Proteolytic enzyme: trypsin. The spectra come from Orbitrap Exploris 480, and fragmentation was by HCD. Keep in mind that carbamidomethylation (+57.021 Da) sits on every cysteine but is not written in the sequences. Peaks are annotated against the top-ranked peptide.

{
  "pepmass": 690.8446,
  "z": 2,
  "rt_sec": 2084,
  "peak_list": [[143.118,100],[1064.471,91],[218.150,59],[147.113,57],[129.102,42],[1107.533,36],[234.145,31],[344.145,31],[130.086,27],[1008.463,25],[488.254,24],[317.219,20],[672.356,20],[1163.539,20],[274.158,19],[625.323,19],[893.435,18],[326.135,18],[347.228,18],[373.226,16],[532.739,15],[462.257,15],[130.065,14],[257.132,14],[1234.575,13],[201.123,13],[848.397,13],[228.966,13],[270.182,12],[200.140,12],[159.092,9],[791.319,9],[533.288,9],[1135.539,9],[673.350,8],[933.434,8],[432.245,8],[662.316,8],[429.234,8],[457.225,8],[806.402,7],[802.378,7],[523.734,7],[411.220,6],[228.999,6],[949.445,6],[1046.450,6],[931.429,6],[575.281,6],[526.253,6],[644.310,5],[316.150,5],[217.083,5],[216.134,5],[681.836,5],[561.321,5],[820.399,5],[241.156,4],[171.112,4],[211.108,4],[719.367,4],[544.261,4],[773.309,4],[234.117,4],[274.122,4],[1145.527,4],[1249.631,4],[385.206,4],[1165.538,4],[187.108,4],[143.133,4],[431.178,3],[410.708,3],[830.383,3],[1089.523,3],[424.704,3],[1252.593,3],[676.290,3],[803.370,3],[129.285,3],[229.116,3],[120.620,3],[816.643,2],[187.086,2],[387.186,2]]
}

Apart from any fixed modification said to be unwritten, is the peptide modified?
None.

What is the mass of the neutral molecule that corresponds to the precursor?
From (m/z − 1.00728) × 2 we get 1379.675 Da.

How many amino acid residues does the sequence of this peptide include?
Number of residues: 12.

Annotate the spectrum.
147.113 = y1 +K, 218.150 = y2 +A, 317.219 = y3 +V, 432.245 = y4 +D, 533.288 = y5 +T, 719.367 = y6 +W, 410.708 = y7²⁺ +T, 1249.631 = y11, 625.323 = y11²⁺, 662.316 = b6, 848.397 = b7 +W, 424.704 = b7²⁺, 949.445 = b8 +T, 1064.471 = b9 +D, 532.739 = b9²⁺, 1163.539 = b10 +V, 1234.575 = b11 +A, 129.102 = y1-H2O, 130.086 = y1-NH3, 200.140 = y2-H2O, 201.123 = y2-NH3, 644.310 = b6-H2O, 830.383 = b7-H2O, 931.429 = b8-H2O, 523.734 = b9-H2O²⁺, 1145.527 = b10-H2O, 820.399 = a7, 1135.539 = a10, 681.836 = p-H2O²⁺, 316.150 = int TDV, 387.186 = int TDVA, 159.092 = W immonium

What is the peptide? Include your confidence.
MKVDSTWTDVAK
Probability correct: 99%
Could also be: none in contention

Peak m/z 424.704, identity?
That peak, m/z 424.704, is b7²⁺: the first 7 residues (MKVDSTW), charge 2+.